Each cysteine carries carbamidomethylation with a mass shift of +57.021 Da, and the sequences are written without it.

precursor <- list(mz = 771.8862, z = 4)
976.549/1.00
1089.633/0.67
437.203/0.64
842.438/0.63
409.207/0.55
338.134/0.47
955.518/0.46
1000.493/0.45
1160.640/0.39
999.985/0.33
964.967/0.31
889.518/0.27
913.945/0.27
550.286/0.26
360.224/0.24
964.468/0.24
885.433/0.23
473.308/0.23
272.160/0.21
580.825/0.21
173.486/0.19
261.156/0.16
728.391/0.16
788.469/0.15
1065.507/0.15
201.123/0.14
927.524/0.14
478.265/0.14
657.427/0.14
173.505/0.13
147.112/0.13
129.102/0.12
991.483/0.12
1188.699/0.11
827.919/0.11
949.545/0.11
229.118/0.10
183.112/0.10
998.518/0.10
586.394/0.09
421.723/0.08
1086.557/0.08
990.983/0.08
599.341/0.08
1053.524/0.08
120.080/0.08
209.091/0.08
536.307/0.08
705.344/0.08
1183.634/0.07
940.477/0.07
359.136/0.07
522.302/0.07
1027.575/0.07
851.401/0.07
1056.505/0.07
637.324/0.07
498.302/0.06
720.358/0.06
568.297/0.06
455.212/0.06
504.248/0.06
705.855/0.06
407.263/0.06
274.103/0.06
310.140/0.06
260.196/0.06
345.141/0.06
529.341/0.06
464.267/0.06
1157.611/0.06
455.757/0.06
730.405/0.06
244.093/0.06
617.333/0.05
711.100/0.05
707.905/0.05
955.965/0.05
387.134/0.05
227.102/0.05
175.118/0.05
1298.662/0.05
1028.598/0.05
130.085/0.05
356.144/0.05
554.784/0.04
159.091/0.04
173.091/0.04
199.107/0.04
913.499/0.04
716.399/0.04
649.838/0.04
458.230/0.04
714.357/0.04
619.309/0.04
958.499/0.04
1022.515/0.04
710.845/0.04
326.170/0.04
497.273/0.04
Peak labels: 147.11 (y1 +K); 260.20 (y2 +I); 407.26 (y3 +F); 536.31 (y4 +E); 326.17 (y5++ +D); 885.43 (y7 +SF); 998.52 (y8 +I); 1183.63 (y10 +GK); 1298.66 (y11 +D); 649.84 (y11++); 827.92 (y14++ +LDQ); 913.95 (y16++ +GD); 964.47 (y17++ +T); 999.99 (y18++ +A); 1065.51 (y19++ +M); 498.30 (b4); 728.39 (b6 +TE); 842.44 (b7 +N); 421.72 (b7++); 955.52 (b8 +L); 478.27 (b8++); 1086.56 (b9 +M); 1157.61 (b10 +A); 129.10 (y1-H2O); 130.09 (y1-NH3); 705.34 (y12-NH3++); 955.97 (y17-NH3++); 990.98 (y18-H2O++); 991.48 (y18-NH3++); 1056.51 (y19-H2O++); 120.08 (b2-NH3++); 927.52 (a8); 274.10 (internal-TGD); 345.14 (internal-TEN); 964.97 (y17++ isotope); 1000.49 (y18++ isotope)
Suggested sequence: VREITENLMATGDLDQDGKISFDEFIK [very strong, 99%]
Modifications: none
Precursor error: +1.2 ppm
Share of listed intensity explained: 38%
Bonds covered: 17 of 26
From protein: Plastin-2 (Lcp1, Q61233)
Position in protein: 50-76
Measured neutral mass: 3083.516 Da
Residues whose order the peaks leave open: V1-I4, T5-E6, G12-D13, L14-Q16, G18-K19, S21-F22

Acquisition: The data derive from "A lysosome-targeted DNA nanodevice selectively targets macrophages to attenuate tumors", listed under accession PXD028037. Sample species: Mus musculus. Cells lysed in 4% sodium deoxycholate, reduced with DTT, alkylated with iodoacetamide, trypsin digested overnight, SDC removed by TFA precipitation, desalted on Oasis HLB µElution plate; LC-MS/MS on Orbitrap Fusion Lumos. The protease used was trypsin. Data were collected with HCD fragmentation on Orbitrap Fusion Lumos.